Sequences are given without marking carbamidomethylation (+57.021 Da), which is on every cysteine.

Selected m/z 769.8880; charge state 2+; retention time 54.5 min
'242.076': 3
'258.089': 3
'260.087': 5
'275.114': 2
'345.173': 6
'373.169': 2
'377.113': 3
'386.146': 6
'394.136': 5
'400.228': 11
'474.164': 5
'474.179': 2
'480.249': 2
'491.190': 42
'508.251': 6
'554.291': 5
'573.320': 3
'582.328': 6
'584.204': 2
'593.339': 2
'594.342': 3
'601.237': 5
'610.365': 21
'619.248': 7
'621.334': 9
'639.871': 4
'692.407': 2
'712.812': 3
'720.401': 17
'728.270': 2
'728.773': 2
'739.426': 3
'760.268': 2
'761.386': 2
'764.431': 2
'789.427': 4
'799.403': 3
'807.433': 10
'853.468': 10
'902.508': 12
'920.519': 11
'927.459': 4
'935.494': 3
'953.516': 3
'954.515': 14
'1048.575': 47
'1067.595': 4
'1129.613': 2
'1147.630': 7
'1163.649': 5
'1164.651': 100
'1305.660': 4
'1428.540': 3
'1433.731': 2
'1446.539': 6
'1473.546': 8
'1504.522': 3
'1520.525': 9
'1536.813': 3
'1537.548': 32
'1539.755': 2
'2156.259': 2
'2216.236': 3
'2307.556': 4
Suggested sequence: GEALHIVSIQPCQS, probability 99%
PTMs: only the fixed ones
Formula: C65H107N19O22S
Calculated monoisotopic mass: 1537.7559 Da
Share of listed intensity explained: 38%
Measured neutral mass: 1537.761 Da
Annotated peaks:
y3+ 394.136
y4+ 491.190
y5+ 619.248
b5+ 508.251
b6+ 621.334
b7+ 720.401
b8+ 807.433
b9+ 920.519
b10+ 1048.575
b11++ 573.320
b12+ 1305.660
y3-NH3+ 377.113
y4-NH3+ 474.164
y5-H2O+ 601.237
b8-H2O+ 789.427
b9-H2O+ 902.508
a6+ 593.339
a7+ 692.407
int QPC 386.146
Probably co-isolated: DSGLPLTNQPLPQR [z=2] - b3+ 260.087, b4+ 373.169, y3+ 400.228, y5+ 610.365, y8+ 953.516, y10+ 1163.649

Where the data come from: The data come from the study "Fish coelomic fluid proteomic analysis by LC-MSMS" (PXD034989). Proteins were proteolysed with trypsin. Mass spectrometer used: timsTOF Pro.